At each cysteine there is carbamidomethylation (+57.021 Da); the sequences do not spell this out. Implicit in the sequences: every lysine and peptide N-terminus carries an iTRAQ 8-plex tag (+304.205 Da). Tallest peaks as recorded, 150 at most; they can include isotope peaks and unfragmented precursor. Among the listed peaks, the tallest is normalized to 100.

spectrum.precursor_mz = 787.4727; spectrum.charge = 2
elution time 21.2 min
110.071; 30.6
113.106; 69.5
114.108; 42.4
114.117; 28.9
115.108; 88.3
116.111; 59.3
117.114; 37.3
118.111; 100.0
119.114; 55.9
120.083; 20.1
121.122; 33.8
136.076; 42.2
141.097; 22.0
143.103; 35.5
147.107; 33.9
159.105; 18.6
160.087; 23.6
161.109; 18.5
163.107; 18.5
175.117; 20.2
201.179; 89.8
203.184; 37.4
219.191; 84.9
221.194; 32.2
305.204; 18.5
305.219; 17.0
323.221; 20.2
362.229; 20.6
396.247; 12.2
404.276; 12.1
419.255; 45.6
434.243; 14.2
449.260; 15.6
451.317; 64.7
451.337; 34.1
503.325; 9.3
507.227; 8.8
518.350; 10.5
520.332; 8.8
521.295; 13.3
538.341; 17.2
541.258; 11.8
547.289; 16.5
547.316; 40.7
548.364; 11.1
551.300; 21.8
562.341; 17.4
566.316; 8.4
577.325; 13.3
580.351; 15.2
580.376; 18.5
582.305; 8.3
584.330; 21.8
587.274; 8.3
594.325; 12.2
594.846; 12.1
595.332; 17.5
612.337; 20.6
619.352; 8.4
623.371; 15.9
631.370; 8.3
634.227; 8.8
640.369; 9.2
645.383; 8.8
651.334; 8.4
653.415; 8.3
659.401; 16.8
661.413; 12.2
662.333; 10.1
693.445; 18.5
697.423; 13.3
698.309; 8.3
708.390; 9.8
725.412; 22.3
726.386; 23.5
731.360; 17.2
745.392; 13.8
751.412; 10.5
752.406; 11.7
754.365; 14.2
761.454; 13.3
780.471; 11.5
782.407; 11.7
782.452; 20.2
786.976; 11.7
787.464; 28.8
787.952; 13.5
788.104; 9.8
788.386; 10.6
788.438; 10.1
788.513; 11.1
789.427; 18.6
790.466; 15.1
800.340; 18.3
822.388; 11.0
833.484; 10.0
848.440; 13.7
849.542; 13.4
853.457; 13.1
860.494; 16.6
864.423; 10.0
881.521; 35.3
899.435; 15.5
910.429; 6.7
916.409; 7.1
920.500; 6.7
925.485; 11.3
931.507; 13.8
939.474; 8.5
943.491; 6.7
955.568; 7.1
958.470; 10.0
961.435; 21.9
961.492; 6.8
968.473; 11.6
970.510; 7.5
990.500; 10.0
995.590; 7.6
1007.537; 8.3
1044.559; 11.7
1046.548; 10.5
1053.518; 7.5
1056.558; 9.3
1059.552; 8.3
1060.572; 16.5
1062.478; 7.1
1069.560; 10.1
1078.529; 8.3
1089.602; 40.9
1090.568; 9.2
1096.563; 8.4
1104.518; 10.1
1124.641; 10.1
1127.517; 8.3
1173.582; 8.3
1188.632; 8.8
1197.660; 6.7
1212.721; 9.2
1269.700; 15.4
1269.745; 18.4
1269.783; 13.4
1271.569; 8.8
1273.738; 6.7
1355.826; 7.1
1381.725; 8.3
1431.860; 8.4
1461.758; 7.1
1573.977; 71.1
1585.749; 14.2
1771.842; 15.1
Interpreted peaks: 451.317 -> y1 +K, 580.351 -> y2 +E, 693.445 -> y3 +I, 849.542 -> y5 +GV, 1212.721 -> y8 +SYL, 362.229 -> b1 +G, 449.260 -> b2 +S, 612.337 -> b3 +Y, 725.412 -> b4 +L, 881.521 -> b6 +GV, 562.341 -> y2-H2O, 594.325 -> b3-H2O, 584.330 -> a3, 697.423 -> a4, 136.076 -> imm(Y), 113.106 -> reporter, 114.108 -> reporter, 114.117 -> reporter, 115.108 -> reporter, 116.111 -> reporter, 117.114 -> reporter, 118.111 -> reporter, 119.114 -> reporter, 121.122 -> reporter
Proposed sequence: GSYLGVIEK - very high
Modified residues: only the fixed ones | Chemical formula: C58[13C]14H120N16[15N]2O20 | Measured neutral mass: 1572.931 Da | Order not fixed by the main ion series: G5-V6

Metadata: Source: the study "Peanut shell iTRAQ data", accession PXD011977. The biological material was derived from Arachis hypogaea. Experimental condition: run type: fraction series; material: shell; extract: high-pH reversed-phase peptide fraction; itraq channels: mixed treatment conditions. Peptides were produced with trypsin as the protease. Spectrometer: TripleTOF 5600.